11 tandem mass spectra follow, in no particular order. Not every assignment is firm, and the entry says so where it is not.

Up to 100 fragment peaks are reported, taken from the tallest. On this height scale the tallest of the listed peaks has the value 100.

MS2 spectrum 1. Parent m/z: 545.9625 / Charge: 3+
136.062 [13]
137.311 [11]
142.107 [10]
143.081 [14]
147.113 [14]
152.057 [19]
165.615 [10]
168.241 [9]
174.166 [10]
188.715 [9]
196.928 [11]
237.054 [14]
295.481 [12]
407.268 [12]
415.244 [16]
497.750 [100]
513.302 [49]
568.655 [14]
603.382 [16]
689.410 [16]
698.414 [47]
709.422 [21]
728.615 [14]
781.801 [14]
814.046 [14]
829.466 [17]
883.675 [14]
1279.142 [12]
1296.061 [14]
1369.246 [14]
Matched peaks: -
Candidate: no reliable match

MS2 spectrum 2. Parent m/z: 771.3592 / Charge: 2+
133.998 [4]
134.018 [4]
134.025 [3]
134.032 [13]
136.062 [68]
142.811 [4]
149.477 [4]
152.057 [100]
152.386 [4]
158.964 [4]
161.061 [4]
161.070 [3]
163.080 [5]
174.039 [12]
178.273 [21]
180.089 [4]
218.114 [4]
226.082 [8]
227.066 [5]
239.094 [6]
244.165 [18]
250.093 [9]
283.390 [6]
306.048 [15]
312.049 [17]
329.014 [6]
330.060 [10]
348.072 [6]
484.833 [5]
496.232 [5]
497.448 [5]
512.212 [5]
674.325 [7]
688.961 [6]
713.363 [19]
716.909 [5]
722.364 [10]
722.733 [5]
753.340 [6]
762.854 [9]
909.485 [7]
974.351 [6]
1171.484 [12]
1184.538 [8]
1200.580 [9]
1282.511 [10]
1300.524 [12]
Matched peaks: -
Candidate: unidentified

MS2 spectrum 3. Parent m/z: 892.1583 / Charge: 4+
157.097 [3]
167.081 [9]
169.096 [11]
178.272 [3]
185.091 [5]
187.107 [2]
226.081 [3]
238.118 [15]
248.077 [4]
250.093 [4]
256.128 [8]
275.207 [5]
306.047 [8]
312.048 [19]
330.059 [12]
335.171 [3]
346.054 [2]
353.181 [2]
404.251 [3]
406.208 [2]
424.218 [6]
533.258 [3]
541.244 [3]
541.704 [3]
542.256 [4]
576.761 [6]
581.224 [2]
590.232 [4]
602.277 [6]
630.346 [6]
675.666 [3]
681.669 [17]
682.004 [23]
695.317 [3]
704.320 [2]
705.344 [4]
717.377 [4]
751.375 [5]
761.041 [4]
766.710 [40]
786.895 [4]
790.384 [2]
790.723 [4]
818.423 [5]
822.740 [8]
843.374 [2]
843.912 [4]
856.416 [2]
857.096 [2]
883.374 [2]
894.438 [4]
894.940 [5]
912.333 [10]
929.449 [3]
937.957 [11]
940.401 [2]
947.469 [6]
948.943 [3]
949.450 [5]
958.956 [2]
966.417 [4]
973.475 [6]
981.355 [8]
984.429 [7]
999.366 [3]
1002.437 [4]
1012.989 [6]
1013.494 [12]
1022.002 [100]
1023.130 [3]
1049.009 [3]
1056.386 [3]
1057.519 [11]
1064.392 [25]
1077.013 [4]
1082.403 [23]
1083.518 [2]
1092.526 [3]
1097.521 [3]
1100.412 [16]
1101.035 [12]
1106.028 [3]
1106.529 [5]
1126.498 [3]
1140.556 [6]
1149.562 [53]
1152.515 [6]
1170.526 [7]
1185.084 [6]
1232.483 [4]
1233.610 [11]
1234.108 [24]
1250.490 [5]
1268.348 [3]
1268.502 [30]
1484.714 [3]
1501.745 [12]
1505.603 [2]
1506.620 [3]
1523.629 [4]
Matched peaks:
157.097 int(PS-CO)
167.081 int(PS-H2O)
169.096 int(PA)
185.091 int(PS)
238.118 int(APS-H2O)
256.128 int(APS)
275.207 y2+
353.181 int(PAPS)
404.251 y3+
424.218 int(PAPSA)
533.258 b5+
541.704 b10-H2O++
542.256 int(PASTNA)
590.232 b11-H2O++
602.277 b6-H3PO4+
630.346 y5+
681.669 y19+++
682.004 y19+++ M+1
705.344 y20+++
717.377 y6+
751.375 y13++
766.710 y22+++
786.895 y14++
790.384 y23+++
790.723 y23+++ M+1
818.423 y7+
822.740 y24+++
843.912 y15++
856.416 y25+++
894.438 y16++
894.940 y16++ M+1
912.333 b8+
929.449 y8-H2O+
937.957 y17++
940.401 b19++
947.469 y8+
973.475 y18++
981.355 b9-H2O+
999.366 b9+
1002.437 b10-H3PO4+
1012.989 y19-H2O++
1013.494 y19-NH3++
1022.002 y19++
1049.009 y20-NH3++
1057.519 y20++
1082.403 b10-H2O+
1092.526 y21-NH3++
1100.412 b10+
1101.035 y21++
1140.556 y22-H2O++
1149.562 y22++
1170.526 b12-H3PO4+
1185.084 y23++
1233.610 y24++
1234.108 y24++ M+1
1250.490 b12-H2O+
1268.502 b12+
1484.714 y13-NH3+
1501.745 y13+
1505.603 b15-H2O+
1506.620 b15-H2O+ M+1
1523.629 b15+
Candidate: KSSETS[Phospho]PDSTPAPSAPASTNAPTNNKETSPEEKK (95%)
Precursor error: -1.8 ppm

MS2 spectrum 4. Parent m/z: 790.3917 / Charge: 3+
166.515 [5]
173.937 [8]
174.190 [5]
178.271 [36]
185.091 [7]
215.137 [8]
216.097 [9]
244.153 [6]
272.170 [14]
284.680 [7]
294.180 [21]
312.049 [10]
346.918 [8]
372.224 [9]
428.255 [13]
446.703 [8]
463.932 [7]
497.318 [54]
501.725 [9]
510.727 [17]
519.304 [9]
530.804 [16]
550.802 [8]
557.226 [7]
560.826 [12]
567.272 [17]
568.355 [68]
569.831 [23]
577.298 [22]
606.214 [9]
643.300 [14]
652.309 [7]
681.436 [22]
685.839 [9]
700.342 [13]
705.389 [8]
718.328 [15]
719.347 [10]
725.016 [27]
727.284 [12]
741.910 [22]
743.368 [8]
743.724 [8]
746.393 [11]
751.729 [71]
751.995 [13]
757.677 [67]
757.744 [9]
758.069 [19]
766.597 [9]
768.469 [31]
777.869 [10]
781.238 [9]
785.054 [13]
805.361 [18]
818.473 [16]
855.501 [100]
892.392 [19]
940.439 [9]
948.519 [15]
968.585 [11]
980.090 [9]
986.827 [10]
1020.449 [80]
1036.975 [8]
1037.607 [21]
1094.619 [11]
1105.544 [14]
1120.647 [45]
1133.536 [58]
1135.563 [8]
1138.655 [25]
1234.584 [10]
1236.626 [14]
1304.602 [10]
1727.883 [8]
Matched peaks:
215.137 int(IT)
216.097 int(NT)
272.170 y2+
284.680 y5++
428.255 y8++
446.703 b8++
497.318 y4+
501.725 b9-H2O++
510.727 b9++
519.304 y10-H3PO4++
567.272 b10++
568.355 y5+
569.831 y11-H3PO4++
652.309 b12-H3PO4++
681.436 y6+
718.328 b6+
768.469 y7+
805.361 b7+
855.501 y8+
892.392 b8+
968.585 y9+
1020.449 b9+
1037.607 y10-H3PO4+
1105.544 a10+
1133.536 b10+
1138.655 y11-H3PO4+
1234.584 b11+
1236.626 y11+
Candidate: TRNNTMSSQITS[Phospho]ISSIAPKPR (99%)
Precursor error: -1.6 ppm

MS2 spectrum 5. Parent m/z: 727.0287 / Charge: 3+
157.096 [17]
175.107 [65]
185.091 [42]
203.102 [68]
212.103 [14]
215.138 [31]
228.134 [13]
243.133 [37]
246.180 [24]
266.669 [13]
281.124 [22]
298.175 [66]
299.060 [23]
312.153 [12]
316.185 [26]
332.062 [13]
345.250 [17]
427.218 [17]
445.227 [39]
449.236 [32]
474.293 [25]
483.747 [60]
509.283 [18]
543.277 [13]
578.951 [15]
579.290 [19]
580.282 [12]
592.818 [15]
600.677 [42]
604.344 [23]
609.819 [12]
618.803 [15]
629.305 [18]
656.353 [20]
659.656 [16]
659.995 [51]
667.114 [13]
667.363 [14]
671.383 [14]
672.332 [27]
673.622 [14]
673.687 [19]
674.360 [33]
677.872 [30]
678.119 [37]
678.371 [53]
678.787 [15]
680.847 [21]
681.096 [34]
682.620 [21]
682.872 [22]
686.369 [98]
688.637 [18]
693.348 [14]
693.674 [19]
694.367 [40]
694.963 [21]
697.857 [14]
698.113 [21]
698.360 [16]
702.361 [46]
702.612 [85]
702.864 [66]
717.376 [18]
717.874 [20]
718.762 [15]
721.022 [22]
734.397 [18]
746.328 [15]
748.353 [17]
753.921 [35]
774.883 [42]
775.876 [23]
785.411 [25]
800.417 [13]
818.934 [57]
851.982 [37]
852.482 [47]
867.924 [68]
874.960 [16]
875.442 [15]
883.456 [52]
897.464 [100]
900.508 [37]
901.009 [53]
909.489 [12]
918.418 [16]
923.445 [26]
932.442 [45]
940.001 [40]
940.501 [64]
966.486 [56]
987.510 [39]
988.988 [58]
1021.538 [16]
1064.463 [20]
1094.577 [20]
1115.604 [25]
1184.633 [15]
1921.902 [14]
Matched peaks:
175.107 a2+
185.091 b2-H2O+
203.102 b2+
212.103 int(PN)
215.138 int(TL)
243.133 int(LE)
246.180 y2+
298.175 b3-H2O+
316.185 b3+
345.250 y3+
427.218 b4-H2O+
445.227 b4+
449.236 y8++
474.293 y4+
483.747 y9-H3PO4++
592.818 b10-H3PO4++
659.656 y16+++
686.369 y6+
693.348 y17+++
693.674 y17+++ M+1
694.367 parent-H3PO4+++
698.360 b12-H3PO4++
717.376 y12++
717.874 y12++ M+1
721.022 parent-H2O+++
746.328 b6+
774.883 y13++
800.417 y7+
818.934 y14-H3PO4++
867.924 y14++
883.456 y15-H3PO4++
897.464 y8+
923.445 y15-H2O++
932.442 y15++
940.001 y16-H3PO4++
940.501 y16-H3PO4++ M+1
966.486 y9-H3PO4+
987.510 b8+
988.988 y16++
1064.463 y9+
1094.577 y10-H3PO4+
1115.604 b9+
1184.633 b10-H3PO4+
Candidate: TTLEWDKIKS[Phospho]PNPDEVVK (99%)
Precursor error: +1.5 ppm

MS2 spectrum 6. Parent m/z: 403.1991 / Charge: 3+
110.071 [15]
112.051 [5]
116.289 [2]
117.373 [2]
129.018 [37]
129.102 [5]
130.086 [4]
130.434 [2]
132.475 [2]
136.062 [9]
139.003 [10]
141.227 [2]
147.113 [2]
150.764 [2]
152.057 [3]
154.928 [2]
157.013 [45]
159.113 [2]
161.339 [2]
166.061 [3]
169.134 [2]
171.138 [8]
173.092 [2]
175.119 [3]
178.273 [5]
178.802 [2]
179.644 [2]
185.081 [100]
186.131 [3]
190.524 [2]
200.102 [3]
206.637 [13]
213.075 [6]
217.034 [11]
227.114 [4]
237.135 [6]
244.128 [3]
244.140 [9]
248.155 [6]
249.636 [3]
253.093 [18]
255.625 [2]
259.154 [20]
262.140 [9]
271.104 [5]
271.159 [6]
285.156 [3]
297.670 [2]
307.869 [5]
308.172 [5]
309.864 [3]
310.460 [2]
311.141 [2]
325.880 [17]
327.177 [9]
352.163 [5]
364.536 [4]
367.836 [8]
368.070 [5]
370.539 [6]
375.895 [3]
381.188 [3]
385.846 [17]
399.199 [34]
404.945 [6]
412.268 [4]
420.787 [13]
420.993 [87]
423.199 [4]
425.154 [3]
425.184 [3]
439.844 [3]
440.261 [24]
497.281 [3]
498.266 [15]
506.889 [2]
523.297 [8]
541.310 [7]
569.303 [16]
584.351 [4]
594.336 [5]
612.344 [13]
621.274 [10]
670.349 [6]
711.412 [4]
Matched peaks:
110.071 imm. H
129.102 y1-H2O+
130.086 y1-NH3+
147.113 y1+
200.102 y3++
227.114 b2-NH3+
244.128 y2-H2O+
244.140 b2+
249.636 y4++
262.140 y2+
271.159 b5-H3PO4++
285.156 y5++
308.172 int(AVH)
311.141 b5-H2O++
327.177 b3-H3PO4+
352.163 int(VHD)
370.539 parent-H3PO4+++
381.188 y3-H2O+
399.199 y3+
423.199 int(AVHD)
425.154 b3+
440.261 b4-H3PO4+
498.266 y4+
541.310 b5-H3PO4+
569.303 y5+
612.344 b6-H3PO4+
621.274 b5-H2O+
670.349 y6+
711.412 b7-H3PO4+
Candidate: SRT[Phospho]LTAVHDK (90%) or S[Phospho]RTLTAVHDK (5%)
The doubt is over which residue is modified.
Precursor error: -0.3 ppm

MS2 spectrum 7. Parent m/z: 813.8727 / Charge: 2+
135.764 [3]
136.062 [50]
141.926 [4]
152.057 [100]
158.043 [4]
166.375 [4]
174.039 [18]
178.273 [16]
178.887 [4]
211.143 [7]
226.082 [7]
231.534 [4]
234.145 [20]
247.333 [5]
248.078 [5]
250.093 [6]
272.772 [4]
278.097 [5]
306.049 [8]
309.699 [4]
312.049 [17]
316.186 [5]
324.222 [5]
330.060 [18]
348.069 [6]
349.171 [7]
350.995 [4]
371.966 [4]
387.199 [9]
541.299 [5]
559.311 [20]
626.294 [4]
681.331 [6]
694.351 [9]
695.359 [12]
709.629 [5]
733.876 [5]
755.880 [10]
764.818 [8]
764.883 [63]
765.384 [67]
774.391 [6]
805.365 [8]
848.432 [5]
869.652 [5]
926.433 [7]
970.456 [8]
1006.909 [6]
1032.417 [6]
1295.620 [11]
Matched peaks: -
Candidate: unassigned

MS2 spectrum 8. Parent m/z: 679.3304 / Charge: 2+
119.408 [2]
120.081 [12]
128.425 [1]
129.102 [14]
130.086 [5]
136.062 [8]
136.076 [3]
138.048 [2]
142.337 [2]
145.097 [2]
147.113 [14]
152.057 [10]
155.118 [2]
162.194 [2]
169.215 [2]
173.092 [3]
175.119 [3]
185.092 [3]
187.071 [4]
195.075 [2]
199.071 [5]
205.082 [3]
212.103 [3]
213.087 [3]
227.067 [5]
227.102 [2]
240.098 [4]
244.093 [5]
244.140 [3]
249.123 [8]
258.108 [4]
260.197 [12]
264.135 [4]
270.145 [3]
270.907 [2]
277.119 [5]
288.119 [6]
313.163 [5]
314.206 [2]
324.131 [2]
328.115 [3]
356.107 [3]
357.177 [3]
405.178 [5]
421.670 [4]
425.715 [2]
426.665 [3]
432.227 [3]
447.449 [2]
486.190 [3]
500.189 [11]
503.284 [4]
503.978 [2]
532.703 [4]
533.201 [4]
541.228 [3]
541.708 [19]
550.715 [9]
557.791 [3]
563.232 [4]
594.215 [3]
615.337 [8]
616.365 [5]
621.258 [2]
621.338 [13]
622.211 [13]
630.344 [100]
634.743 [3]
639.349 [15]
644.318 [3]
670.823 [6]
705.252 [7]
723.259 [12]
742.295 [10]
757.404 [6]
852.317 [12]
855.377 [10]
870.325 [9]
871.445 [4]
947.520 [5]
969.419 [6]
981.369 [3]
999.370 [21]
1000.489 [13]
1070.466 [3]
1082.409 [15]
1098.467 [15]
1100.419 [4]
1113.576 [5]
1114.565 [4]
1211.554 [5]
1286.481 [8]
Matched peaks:
129.102 y1-H2O+
130.086 y1-NH3+
147.113 y1+
244.140 b2+
260.197 y2+
313.163 b3-H3PO4+
357.177 int(LNE)
503.284 y4+
541.228 b9-NH3++
616.365 y5+
630.344 parent-H3PO4++
644.318 b6-H3PO4+
670.823 parent-NH3++
742.295 b6+
757.404 b7-H3PO4+
855.377 b7+
871.445 b8-H3PO4+
947.520 y8+
969.419 b8+
1000.489 b9-H3PO4+
1070.466 a9+
1098.467 b9+
1113.576 b10-H3PO4+
1114.565 b10-H3PO4+ M+1
1211.554 b10+
Candidate: RSS[Phospho]SMLLNELK (85%) or RSSS[Phospho]MLLNELK (5%) or RS[Phospho]SSMLLNELK (5%)
The doubt is over which residue is modified.
Precursor error: -0.7 ppm

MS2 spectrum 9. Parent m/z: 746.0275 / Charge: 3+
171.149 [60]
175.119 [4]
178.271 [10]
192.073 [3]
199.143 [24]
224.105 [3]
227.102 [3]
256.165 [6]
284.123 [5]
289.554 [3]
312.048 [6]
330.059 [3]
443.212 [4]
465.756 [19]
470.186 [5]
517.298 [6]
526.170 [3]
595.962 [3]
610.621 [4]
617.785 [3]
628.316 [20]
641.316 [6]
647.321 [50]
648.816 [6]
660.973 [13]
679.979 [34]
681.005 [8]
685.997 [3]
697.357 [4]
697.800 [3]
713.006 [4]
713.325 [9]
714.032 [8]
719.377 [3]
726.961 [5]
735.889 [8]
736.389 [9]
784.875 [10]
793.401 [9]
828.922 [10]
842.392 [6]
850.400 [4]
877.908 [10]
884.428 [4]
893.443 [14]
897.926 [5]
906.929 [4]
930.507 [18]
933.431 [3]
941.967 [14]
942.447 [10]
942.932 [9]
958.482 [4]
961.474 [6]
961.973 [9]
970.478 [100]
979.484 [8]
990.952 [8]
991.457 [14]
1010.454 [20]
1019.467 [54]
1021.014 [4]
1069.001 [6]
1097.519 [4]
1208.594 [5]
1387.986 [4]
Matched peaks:
171.149 a2+
199.143 b2+
227.102 int(PE)
256.165 b3+
284.123 int(GPE)
465.756 y8++
517.298 y4+
660.973 y17+++
679.979 y18+++
713.006 y19+++
735.889 y13-H3PO4++
736.389 y13-H3PO4++ M+1
784.875 y13++
793.401 y14-H3PO4++
828.922 y15-H3PO4++
842.392 y14++
877.908 y15++
893.443 b9-H2O+
930.507 y8+
933.431 y16-H2O++
941.967 y17-H3PO4++
970.478 y18-H3PO4++
990.952 y17++
991.457 y17++ M+1
1010.454 y18-H2O++
1019.467 y18++
1069.001 y19++
1208.594 b12-H3PO4+
Candidate: VVGPEADSRVES[Phospho]PGMKEQIK (98%)
Precursor error: +0.0 ppm

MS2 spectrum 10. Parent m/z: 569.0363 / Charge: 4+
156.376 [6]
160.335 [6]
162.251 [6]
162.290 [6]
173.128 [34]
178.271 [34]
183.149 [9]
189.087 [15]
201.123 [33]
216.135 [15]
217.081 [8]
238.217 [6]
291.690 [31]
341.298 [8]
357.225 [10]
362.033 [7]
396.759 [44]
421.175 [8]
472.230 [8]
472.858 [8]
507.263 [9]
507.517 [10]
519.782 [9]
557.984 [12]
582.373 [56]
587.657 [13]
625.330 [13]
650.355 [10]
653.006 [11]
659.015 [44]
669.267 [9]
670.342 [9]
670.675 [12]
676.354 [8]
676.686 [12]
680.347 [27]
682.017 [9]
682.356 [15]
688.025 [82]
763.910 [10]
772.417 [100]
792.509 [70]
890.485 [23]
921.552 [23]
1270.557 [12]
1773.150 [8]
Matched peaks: -
Candidate: no reliable match

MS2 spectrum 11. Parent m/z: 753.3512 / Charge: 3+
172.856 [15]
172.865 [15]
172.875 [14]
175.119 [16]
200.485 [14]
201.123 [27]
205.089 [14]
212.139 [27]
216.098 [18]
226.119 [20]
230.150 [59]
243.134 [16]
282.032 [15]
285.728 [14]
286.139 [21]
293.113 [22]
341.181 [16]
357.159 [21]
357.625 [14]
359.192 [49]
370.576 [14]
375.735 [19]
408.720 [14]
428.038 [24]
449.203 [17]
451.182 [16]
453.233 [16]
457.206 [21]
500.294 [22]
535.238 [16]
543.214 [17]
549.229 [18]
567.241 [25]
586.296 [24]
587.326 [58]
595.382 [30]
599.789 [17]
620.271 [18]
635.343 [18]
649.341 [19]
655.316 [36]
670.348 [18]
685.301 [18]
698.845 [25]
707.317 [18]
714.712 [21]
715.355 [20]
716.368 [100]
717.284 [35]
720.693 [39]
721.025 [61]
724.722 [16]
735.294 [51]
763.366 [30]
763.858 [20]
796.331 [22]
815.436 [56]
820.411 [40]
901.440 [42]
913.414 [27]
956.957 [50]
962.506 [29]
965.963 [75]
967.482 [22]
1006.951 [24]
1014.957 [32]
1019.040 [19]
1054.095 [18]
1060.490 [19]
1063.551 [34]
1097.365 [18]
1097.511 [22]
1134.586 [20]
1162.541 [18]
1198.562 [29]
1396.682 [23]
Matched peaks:
212.139 b2-H2O+
230.150 b2+
243.134 int(LE)
293.113 int(EY)
341.181 b3-H2O+
359.192 b3+
457.206 y7++
500.294 y4-H3PO4+
535.238 int(EYLE)
587.326 y5-H3PO4+
599.789 b10++
635.343 b5+
685.301 y5+
698.845 y12-H3PO4++
716.368 y6-H3PO4+
720.693 parent-H3PO4+++
721.025 parent-H3PO4+++ M+1
763.366 y13-H3PO4++
763.858 y13-H3PO4++ M+1
796.331 y6-H2O+
815.436 y7-H3PO4+
901.440 y15-H3PO4++
913.414 y7+
962.506 y8-H3PO4+
965.963 y16-H3PO4++
1014.957 y16++
1060.490 y8+
1063.551 y9-H3PO4+
1097.511 b9+
1134.586 y10-H3PO4+
1198.562 b10+
1396.682 y12-H3PO4+
Candidate: TKEYLEFDATFVESNT[Phospho]RK (90%) or TKEYLEFDATFVES[Phospho]NTRK (10%)
The doubt is over which residue is modified.
Precursor error: +0.6 ppm

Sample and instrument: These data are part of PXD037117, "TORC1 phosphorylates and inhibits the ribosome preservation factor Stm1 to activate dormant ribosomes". Species listed for the study: Saccharomyces cerevisiae and Homo sapiens. Data acquired on Orbitrap Fusion Lumos.